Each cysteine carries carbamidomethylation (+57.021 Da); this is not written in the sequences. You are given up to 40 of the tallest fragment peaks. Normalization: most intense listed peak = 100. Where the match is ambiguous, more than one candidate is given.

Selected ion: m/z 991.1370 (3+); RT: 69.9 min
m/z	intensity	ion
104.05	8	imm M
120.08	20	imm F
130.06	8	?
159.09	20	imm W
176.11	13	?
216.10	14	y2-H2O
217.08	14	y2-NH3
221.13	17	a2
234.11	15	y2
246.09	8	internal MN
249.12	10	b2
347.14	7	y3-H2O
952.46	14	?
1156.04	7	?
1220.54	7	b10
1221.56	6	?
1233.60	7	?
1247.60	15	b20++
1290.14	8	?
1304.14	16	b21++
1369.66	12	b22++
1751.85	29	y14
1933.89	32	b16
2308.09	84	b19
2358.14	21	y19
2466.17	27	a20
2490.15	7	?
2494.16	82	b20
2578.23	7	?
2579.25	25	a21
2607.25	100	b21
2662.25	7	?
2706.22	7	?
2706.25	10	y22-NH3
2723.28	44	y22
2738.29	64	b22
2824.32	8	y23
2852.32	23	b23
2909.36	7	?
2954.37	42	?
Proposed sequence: FTSDYSKYLDSRRAQDFVQWLMNT (90%)
PTMs: none | Elemental formula: C133H195N35O41S | Mass error: -2.6 ppm | Share of listed intensity explained: 84% | Backbone bonds with an ion: 10 of 23 | Residues the ladder does not order: S3-Y5, S6-D10, S11-D16, F17-Q19

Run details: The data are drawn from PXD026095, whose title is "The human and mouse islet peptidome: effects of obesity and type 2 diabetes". Species listed for the study: Homo sapiens and Mus musculus. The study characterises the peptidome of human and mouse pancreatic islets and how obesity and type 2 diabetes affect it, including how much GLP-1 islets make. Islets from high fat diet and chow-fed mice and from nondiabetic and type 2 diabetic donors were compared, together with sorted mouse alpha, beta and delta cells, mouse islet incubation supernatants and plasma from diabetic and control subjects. Sample preparation did not include digestion with a protease. Data acquired on Q Exactive.